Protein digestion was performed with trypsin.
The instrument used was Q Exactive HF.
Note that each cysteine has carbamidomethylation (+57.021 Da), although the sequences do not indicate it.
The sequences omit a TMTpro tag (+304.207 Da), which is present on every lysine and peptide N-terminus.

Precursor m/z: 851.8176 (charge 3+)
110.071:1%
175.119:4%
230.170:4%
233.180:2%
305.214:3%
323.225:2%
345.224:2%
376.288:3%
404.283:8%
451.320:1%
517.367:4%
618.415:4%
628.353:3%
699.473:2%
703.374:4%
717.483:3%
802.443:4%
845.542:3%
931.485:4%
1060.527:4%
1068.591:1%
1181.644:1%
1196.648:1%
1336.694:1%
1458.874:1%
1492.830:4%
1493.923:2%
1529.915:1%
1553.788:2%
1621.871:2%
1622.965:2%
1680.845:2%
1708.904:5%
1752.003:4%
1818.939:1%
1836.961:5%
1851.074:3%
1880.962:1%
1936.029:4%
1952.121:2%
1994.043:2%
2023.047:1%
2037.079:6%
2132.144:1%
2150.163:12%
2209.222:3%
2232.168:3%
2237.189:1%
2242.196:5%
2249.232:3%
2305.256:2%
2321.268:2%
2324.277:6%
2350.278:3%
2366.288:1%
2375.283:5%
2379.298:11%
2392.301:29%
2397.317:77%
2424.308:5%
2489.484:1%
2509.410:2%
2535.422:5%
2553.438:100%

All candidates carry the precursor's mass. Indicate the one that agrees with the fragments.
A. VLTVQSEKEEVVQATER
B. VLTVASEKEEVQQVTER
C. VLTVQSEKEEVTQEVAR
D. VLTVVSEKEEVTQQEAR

Final answer: C, VLTVQSEKEEVTQEVAR. Tally of matched b and y ions: 22 for A, 10 for B, 24 for C and 10 for D.

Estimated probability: 99%
Matched peaks:
- 2553.44: precursor
- 2150.16: y16
- 404.28: b1
- 2037.08: y15
- 1708.90: y12
- 1836.96: y13
- 175.12: y1
- 1492.83: y10
- 618.42: b3
- 1752.00: b10
- 517.37: b2
- 1060.53: y9
- 802.44: y7
- 1936.03: y14
- 931.49: y8
- 703.37: y6
- 717.48: b4
- 2209.22: b14
- 305.21: cleaved tag
- 1851.07: b11
- 376.29: a1
- 845.54: b5
- 1622.97: b9
- 345.22: y3
- 1493.92: b8
- 1621.87: y11
- 1952.12: b12
- 699.47: b4-H2O
- 1818.94: y13-H2O
- 2132.14: y16-H2O
- 1181.64: b16-NH3++